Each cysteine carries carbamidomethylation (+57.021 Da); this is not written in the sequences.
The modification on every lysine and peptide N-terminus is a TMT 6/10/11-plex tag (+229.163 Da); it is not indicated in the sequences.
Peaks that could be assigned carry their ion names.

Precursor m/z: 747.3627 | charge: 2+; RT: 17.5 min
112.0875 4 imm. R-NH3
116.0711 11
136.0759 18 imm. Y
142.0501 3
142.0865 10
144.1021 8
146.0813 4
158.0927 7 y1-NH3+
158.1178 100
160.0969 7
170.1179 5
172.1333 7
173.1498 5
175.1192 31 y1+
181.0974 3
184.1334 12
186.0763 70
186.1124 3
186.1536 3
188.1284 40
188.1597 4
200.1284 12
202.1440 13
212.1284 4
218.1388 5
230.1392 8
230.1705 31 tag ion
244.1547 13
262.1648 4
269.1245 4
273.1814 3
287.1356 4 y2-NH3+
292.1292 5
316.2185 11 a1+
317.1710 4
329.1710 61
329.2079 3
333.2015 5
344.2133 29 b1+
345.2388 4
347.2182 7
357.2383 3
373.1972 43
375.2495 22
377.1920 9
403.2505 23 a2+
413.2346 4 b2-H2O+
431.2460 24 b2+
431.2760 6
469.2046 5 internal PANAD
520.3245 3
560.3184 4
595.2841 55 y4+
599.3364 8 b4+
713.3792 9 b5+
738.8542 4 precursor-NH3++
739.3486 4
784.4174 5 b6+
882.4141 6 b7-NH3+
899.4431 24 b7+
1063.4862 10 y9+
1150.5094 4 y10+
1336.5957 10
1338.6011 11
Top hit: NSPANADYQER
Confidence in the match: very high, 99%
Alternatives: none close
Modified residues: only the fixed ones
Calculated mass: 1492.7109 Da
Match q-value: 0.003
Precursor neutral mass: 1492.711 Da
Peptide ends: one end was not made by the enzyme
Order not shown by the fragments: P3-A4, Y8-E10

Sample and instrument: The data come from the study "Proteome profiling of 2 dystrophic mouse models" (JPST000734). The sample was obtained from Mus musculus. Recorded for this sample: strain: C57BL/6 background; material: tibialis anterior muscle; health: mixed: healthy and Duchenne muscular dystrophy models; multiplexed genotypes: wild type, mdx, mdx52 (3 mice each); fraction: IEF fraction 41. The protease here was trypsin. MS/MS on Q Exactive, fragmentation by HCD.